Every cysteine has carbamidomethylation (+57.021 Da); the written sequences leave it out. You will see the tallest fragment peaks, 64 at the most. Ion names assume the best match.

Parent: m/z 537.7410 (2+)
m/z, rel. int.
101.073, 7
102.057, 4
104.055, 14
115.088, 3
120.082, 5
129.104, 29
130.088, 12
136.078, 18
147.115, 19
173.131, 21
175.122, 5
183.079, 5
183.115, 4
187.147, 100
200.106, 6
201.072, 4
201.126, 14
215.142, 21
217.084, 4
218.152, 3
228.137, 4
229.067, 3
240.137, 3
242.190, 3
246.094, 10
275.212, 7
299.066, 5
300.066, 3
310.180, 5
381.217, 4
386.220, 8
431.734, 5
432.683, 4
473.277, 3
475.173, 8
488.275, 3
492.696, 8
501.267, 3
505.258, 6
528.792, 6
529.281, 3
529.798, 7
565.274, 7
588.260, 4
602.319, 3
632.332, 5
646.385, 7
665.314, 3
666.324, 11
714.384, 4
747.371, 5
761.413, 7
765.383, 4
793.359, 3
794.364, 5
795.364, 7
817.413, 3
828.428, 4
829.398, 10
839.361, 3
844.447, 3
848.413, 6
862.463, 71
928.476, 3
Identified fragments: 129.104 is y1-18; 147.115 is y1; 136.078 is immonium Y; 201.126 is y2-17; 104.055 is immonium M; 130.088 is y1-17; 666.324 is y6; 246.094 is b2; 565.274 is y5; 102.057 is immonium E; 218.152 is y2; 229.067 is b2-17
Possible peptides:
  MNYTAEM[Oxidation]AK [confident]
Chemical formula: C44H71N11O16S2
Monoisotopic mass: 1073.4522 Da
Cleavages seen: 5 of 8
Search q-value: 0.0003
Source protein: DNA polymerase III subunit delta (holA, A0AAW9JTY9)
Protein's organism: Carnobacterium maltaromaticum
Precursor neutral mass: 1073.467 Da
Residues the ladder does not order: M1-N2, A5-M7

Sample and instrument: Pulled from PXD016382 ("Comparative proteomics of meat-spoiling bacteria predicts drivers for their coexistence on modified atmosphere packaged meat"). Recorded for this sample: material: bacterial cells; medium: meat simulation medium; time: exponential growth phase. Digestion: trypsin. Acquisition: HCD on Q Exactive HF-X.